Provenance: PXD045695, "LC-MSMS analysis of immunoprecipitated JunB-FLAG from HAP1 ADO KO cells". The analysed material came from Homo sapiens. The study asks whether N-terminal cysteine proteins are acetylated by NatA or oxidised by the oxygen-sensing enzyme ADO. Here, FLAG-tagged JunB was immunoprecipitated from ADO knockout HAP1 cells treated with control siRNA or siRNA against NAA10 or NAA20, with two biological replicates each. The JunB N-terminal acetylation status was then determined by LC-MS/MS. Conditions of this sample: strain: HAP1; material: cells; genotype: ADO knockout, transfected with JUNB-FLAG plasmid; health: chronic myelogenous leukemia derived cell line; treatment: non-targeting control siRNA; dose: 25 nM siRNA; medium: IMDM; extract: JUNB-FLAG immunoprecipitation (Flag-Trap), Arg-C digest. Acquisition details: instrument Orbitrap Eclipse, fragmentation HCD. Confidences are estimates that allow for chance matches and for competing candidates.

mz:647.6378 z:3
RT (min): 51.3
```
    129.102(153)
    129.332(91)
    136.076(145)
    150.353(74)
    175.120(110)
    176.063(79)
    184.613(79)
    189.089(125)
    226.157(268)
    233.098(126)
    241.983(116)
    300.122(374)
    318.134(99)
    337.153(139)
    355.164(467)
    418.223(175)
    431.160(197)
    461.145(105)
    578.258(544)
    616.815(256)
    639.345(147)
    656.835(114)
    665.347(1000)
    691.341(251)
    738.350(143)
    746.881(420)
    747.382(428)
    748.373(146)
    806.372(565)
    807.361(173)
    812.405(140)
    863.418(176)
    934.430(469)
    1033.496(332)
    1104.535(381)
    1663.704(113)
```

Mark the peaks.
136.08 imm. Y | 175.12 y(1)+ | 189.09 a(2)+ | 226.16 internal PK | 233.10 internal TM | 300.12 b(3)-H2O+ | 318.13 b(3)+ | 418.22 y(3)+ | 431.16 b(4)-H2O+ | 578.26 y(4)+ | 616.82 y(10)++ | 656.84 y(11)-NH3++ | 665.35 y(11)++ | 691.34 y(5)+ | 746.88 y(12)++ | 747.38 y(12)++ M+1 | 806.37 y(6)+ | 812.41 y(13)++ | 934.43 y(7)+ | 1033.50 y(8)+ | 1104.54 y(9)+

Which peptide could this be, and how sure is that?
ESTMYPKAVQDLC[+57.0215]GWR [0.99]

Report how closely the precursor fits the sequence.
theoretical_mz=647.6380; error=-0.2 ppm.